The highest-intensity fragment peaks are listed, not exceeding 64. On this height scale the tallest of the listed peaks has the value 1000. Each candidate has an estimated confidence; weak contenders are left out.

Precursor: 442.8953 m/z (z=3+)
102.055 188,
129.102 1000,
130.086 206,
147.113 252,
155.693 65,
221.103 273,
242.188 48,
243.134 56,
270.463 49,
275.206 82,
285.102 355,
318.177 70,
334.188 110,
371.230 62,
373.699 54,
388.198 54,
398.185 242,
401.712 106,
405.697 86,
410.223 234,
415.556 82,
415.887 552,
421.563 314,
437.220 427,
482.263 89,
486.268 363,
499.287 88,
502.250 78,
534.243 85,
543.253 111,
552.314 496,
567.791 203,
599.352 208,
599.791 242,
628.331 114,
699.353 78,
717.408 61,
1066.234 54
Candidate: KLEQEM(+15.99)GGYKK (near certain, 99%)
Formula: C57H95N15O19S; Monoisotopic mass: 1325.6649 Da; Explained intensity: 58%; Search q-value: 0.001; Species: Psylliodes chrysocephalus; Measured neutral mass: 1325.664 Da; Order not fixed by the main ion series: G7-Y9
Fragment assignments: 102.055: imm(E), 129.102: y1-H2O, 130.086: y1-NH3, 147.113: y1, 242.188: b2, 275.206: y2, 371.230: b3, 405.697: y7-H2O++, 421.563: p-CH4SO+++, 437.220: p-NH3+++, 482.263: b4-NH3, 499.287: b4, 534.243: y9-H2O++, 543.253: y9++, 552.314: y5, 567.791: y10-CH4SO++, 599.791: y10++, 628.331: b5, 699.353: y6

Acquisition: This one is from Psylliodes chrysocephalus. Sample details: material: whole body, adult females (pool of 4). For digestion, trypsin was used. Fragment spectra were generated by HCD and measured on Q Exactive.